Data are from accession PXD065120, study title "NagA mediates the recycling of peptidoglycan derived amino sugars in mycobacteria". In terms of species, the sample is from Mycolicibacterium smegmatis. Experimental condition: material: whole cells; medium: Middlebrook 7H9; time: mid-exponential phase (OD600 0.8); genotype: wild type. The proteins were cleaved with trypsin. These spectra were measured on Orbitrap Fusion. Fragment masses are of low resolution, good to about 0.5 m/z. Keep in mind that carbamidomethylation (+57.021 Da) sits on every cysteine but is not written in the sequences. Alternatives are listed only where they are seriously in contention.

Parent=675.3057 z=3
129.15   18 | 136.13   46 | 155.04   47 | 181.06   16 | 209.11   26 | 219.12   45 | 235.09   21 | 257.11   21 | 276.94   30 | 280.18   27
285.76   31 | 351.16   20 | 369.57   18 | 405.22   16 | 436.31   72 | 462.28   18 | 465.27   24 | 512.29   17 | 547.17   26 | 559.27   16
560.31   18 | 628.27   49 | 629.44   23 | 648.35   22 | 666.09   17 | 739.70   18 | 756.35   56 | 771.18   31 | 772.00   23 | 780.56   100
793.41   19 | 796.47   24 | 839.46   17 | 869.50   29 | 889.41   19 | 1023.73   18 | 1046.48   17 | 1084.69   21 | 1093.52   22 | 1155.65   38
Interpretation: M(ox)VGELEAGKHYDTDAESR
How sure: 90%
Molecular formula: C83H130N24O33S
Monoisotopic mass: 2022.8953 Da
Intensity explained: 24%
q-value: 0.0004
Protein match: Protein translocase subunit SecA 2 (secA2, A0QYG9)
Taxon: Mycolicibacterium smegmatis
Precursor neutral mass: 2022.895 Da
Stretches of unproven order: M1-V2, G3-E4, E6-K9, H10-Y11, D12-D14, A15-R18
Fragment annotation: {"136.13": "immonium Y", "219.12": "a2", "462.28": "y4", "547.17": "y9^2+", "559.27": "y5-H2O", "560.31": "y5-NH3", "739.70": "y13^2+", "793.41": "y7", "796.47": "y14^2+", "889.41": "y16^2+", "1093.52": "y9"}